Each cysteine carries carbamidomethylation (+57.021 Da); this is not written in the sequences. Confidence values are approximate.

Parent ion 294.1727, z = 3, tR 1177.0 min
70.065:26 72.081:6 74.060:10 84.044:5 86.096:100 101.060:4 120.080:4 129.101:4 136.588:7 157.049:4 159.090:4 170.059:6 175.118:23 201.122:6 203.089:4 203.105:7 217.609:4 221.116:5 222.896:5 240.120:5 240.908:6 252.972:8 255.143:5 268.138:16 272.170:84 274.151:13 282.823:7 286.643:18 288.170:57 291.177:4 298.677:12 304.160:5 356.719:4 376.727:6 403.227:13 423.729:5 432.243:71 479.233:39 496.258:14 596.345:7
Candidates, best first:
- QRPNLPR (confidence 99%)
Mods: none | Theoretical neutral mass: 879.5039 Da | Share of listed intensity explained: 64% | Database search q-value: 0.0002 | Species: Homo sapiens | Order not shown by the fragments: P3-N4
Fragment ions: 70.065 = imm. P | 84.044 = imm. Q-17 | 86.096 = imm. L/I | 136.588 = y2^2 | 175.118 = y1 | 240.120 = b4-17^2 | 255.143 = y2-17 | 268.138 = b2-17 | 272.170 = y2 | 288.170 = p-18^3 | 298.677 = y5^2 | 376.727 = y6^2 | 479.233 = b4-17 | 496.258 = b4 | 596.345 = y5

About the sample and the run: Taxon: Homo sapiens. The study asks how O-GlcNAcylation of the protein ICln controls the swelling-activated chloride current IClswell and regulatory volume decrease in a human renal cell line. ICln was immunoprecipitated and the gel band analysed by mass spectrometry to find O-GlcNAcylated residues. The deposit holds a single immunoprecipitate band and its identification result. The digesting enzyme was trypsin. The measurements were made on Q Exactive.